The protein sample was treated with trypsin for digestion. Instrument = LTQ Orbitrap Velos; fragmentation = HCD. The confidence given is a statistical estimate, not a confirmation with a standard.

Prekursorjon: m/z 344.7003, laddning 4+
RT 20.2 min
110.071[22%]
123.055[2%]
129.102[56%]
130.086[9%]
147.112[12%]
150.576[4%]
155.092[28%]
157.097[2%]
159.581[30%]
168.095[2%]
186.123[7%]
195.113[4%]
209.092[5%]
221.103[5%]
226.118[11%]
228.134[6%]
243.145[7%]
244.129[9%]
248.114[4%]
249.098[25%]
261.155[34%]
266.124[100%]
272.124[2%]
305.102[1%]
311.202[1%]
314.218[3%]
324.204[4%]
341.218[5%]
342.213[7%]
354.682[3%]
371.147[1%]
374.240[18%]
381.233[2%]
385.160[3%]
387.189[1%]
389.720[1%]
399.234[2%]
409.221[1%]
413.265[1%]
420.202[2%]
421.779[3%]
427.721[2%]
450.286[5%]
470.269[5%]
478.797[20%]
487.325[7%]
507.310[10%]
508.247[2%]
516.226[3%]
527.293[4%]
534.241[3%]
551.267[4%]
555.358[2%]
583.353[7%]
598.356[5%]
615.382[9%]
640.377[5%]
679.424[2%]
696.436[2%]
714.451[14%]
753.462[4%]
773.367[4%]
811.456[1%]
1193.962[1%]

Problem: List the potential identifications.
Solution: HQPGGGKVQIINK
Confidence: 99%

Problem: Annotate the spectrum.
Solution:
147.112	y1
261.155	y2
374.240	y3
487.325	y4
615.382	y5
714.451	y6
421.779	y7^2
450.286	y8^2
478.797	y9^2
507.310	y10^2
266.124	b2
420.202	b4
534.241	b6
129.102	y1-H2O
130.086	y1-NH3
243.145	y2-H2O
244.129	y2-NH3
598.356	y5-NH3
413.265	y7-NH3^2
248.114	b2-H2O
249.098	b2-NH3
516.226	b6-H2O
186.123	internal GK
226.118	internal QP
228.134	internal VQ
341.218	internal VQI
342.213	internal GGKV
110.071	imm(H)

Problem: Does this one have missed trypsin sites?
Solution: 1: after K7.

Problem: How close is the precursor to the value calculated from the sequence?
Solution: The mass error is -0.8 ppm, as the calculated m/z is 344.7006.